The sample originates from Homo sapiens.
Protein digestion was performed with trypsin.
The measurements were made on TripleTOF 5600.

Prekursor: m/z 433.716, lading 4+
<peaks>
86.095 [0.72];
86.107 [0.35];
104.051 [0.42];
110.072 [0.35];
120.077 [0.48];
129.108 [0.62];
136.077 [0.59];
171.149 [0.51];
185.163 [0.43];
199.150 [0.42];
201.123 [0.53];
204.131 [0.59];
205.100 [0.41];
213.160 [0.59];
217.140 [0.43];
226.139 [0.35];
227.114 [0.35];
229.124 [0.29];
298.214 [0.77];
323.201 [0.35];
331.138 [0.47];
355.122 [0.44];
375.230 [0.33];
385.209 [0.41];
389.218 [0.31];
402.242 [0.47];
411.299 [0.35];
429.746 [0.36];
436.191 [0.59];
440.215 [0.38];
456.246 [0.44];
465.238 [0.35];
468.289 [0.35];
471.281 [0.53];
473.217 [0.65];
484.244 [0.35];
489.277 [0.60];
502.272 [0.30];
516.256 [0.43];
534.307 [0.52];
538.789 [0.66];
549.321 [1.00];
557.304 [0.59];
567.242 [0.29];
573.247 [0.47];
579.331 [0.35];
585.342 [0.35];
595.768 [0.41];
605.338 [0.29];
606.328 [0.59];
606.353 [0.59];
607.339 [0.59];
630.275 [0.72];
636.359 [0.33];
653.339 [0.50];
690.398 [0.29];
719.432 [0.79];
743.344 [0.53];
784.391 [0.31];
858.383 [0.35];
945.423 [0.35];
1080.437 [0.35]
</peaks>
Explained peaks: 436.191 (y3+); 573.247 (y4+); 630.275 (y5+); 743.344 (y6+); 858.383 (y7+); 945.423 (y8+); 473.217 (y8++); 567.242 (y10++); 595.768 (y11++); 298.214 (b3+); 411.299 (b4+); 171.149 (a2+); 355.122 (int. GHC[Carbamidomethyl]); 86.095 (Imm-L/I); 104.051 (Imm-M); 110.072 (Imm-H)
Shortlist:
- VVVLMGSTSDLGHC[Carbamidomethyl]EK (prob. 0.99)
Mods: carbamidomethylation on C14
Explained intensity: 27%
Backbone bonds with an ion: 10 of 15